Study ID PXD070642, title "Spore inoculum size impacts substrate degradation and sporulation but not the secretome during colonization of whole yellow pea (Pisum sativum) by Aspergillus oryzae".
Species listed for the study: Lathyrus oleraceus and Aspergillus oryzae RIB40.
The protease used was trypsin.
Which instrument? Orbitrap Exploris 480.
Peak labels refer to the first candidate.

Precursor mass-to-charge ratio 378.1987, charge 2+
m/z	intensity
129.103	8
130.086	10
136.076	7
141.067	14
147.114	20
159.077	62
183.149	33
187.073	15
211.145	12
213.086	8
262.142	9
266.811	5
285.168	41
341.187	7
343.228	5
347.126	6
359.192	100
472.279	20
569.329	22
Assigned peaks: 147.114: y1 +K | 262.142: y2 +D | 359.192: y3 +P | 472.279: y4 +L | 569.329: y5 +P | 285.168: y5++ | 187.073: b2 +DA | 129.103: y1-H2O | 130.086: y1-NH3 | 341.187: y3-H2O | 159.077: a2 | 183.149: internal-PL-CO | 211.145: internal-PL | 213.086: internal-PD
Proposed sequence: DAPLPDK, 0.99
Modified residues: none
Explained intensity: 91%
Bond coverage: 5 of 6
Organism: Aspergillus oryzae
Observed mass: 754.383 Da
Specificity: one end was not made by the enzyme
Order taken from the database: D1-A2